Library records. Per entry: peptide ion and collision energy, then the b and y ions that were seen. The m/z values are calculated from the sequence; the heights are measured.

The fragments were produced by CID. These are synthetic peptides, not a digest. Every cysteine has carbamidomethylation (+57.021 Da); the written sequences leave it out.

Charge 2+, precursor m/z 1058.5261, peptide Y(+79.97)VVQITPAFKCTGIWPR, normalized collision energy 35
(343.105 7) b2 | (442.174 13) b3 | (458.251 13) y3 | (570.232 12) b4 | (571.335 9) y4
(582.803 2) y9++ | (618.321 1) y10++ | (628.357 8) y5 | (666.848 10) y11++ | (683.316 14) b5
(717.372 8) y12++ | (729.404 8) y6 | (744.852 1) b12++ | (773.362 1) b13++ | (773.914 11) y13++
(784.364 15) b6 | (829.904 8) b14++ | (837.943 22) y14++ | (881.417 3) b7 | (887.477 21) y15++
(889.435 18) y7 | (922.944 3) b15++ | (937.011 5) y16++ | (952.454 4) b8 | (971.470 3) b16++
(1017.530 24) y8 | (1099.522 4) b9 | (1164.598 12) y9 | (1227.617 5) b10 | (1235.635 5) y10
(1332.688 100) y11 | (1387.648 2) b11 | (1433.736 69) y12 | (1488.696 3) b12 | (1545.717 2) b13
(1546.820 15) y13 | (1658.801 5) b14 | (1674.878 3) y14 | (1844.880 6) b15 | (1941.933 2) b16

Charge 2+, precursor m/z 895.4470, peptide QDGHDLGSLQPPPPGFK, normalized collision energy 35
(438.173 1) b4 | (448.255 4) y4 | (462.215 2) b9++ | (545.308 9) y5 | (553.200 3) b5
(619.351 2) y12++ | (623.297 2) b12++ | (642.361 7) y6 | (666.284 8) b6 | (671.823 1) b13++
(676.864 3) y13++ | (720.349 1) b14++ | (723.306 10) b7 | (739.414 100) y7 | (745.394 6) y14++
(773.904 25) y15++ | (810.338 3) b8 | (822.394 7) b16++ | (831.418 12) y16++ | (867.472 16) y8
(923.422 7) b9 | (980.556 6) y9 | (1051.480 31) b10 | (1067.588 7) y10 | (1124.610 28) y11
(1148.533 4) b11 | (1237.694 18) y12 | (1245.586 2) b12 | (1342.639 4) b13 | (1352.721 8) y13
(1643.781 2) b16

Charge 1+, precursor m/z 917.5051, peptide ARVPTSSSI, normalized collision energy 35
(327.214 21) b3 | (424.267 11) b4 | (525.314 11) b5 | (591.298 100) y6 | (612.346 5) b6
(690.367 37) y7 | (699.378 16) b7 | (786.410 53) b8

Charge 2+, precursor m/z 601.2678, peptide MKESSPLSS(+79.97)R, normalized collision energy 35
(175.119 20) y1 | (260.143 51) b2 | (282.128 2) b5++ | (330.655 4) b6++ | (342.117 14) y2
(363.663 5) y6++ | (387.197 5) b7++ | (389.185 63) b3 | (407.179 9) y7++ | (429.149 9) y3
(430.713 33) b8++ | (476.217 29) b4 | (514.212 13) b9++ | (535.748 50) y9++ | (542.233 8) y4
(563.249 61) b5 | (639.286 100) y5 | (660.302 6) b6 | (726.318 15) y6 | (773.386 28) b7
(813.350 57) y7 | (860.418 10) b8 | (942.393 39) y8 | (1070.488 7) y9

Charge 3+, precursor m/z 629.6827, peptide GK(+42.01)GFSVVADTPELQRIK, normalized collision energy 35
(228.134 5) b2 | (285.156 3) b3 | (432.224 1) b4 | (492.795 5) y8++ | (585.828 1) y10++
(618.325 24) b6 | (684.896 4) y12++ | (728.412 15) y13++ | (801.946 11) y14++ | (830.457 100) y15++
(883.536 1) y7 | (984.584 1) y8

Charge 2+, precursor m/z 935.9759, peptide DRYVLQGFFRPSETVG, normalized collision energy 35
(589.283 2) y6 | (641.838 4) b10++ | (647.351 1) b5 | (745.384 2) y7 | (775.410 3) b6
(798.402 8) b13++ | (832.431 2) b7 | (848.926 3) b14++ | (878.462 100) y15++ | (892.452 3) y8
(898.460 4) b15++ | (979.500 2) b8 | (1039.521 2) y9 | (1096.542 7) y10 | (1126.568 3) b9
(1224.601 3) y11 | (1282.669 1) b10 | (1337.685 4) y12 | (1436.753 2) y13 | (1599.817 4) y14